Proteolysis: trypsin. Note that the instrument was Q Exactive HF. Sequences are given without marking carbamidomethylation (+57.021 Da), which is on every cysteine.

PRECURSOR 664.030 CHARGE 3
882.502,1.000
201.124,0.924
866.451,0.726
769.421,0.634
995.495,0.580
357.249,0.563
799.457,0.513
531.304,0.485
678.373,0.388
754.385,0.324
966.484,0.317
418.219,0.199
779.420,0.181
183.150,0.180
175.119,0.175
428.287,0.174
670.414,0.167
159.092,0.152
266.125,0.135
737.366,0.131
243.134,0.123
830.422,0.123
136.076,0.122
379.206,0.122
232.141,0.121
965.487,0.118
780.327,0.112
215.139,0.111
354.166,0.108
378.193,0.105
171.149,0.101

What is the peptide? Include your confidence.
KALVNADGIIESTFLWGR, probability 99%

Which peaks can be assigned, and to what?
175.119,y1
232.141,y2
418.219,y3
531.304,y4
678.373,y5
779.420,y6
866.451,y7
995.495,y8
769.421,b8
882.502,b9
830.422,y15-H2O 2+
215.139,int(IE-CO)
243.134,int(IE)
159.092,imm W

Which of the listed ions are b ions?
b8 and b9.

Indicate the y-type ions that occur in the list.
y1, y2, y3, y4, y5, y6, y7 and y8.

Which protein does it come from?
Lipoxygenase (KK1_013810, A0A151SUB3), residues 1932 to 1949.

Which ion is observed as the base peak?
Identity of m/z 882.502: b9 - the first 9 residues (KALVNADGI), charge 1+.